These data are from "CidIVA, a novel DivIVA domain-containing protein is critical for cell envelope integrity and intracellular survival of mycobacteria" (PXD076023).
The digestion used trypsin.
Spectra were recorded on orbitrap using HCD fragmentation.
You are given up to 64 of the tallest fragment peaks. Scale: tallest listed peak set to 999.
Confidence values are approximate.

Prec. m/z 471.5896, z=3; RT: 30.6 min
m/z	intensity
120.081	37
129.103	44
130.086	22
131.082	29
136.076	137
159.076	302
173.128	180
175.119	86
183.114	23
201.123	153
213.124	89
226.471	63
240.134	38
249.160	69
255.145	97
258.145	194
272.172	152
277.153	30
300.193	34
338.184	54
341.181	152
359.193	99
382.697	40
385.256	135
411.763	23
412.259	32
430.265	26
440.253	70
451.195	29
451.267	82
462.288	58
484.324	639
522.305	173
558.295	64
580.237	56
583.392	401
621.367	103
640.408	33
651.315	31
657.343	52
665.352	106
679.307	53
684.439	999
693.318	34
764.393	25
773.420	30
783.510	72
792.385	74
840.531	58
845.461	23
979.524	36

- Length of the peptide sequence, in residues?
  It contains 12 residues.

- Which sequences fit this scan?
  - VPTHDEIVALYR, probability 99%

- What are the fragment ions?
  [(522.305, "y4"), (136.076, "imm(Y)"), (621.367, "y5"), (175.119, "y1"), (451.267, "y3"), (792.385, "b7"), (558.295, "y9^2"), (338.184, "y2"), (679.307, "b6"), (657.343, "y11^2"), (764.393, "a7")]
Probable second peptide in the scan: TGVTVVIPR (2+), giving b2 159.076, b3 258.145, y2 272.172, b4 359.193, y3 385.256, y4 484.324, y5 583.392, y6 684.439, y7 783.510, y8 840.531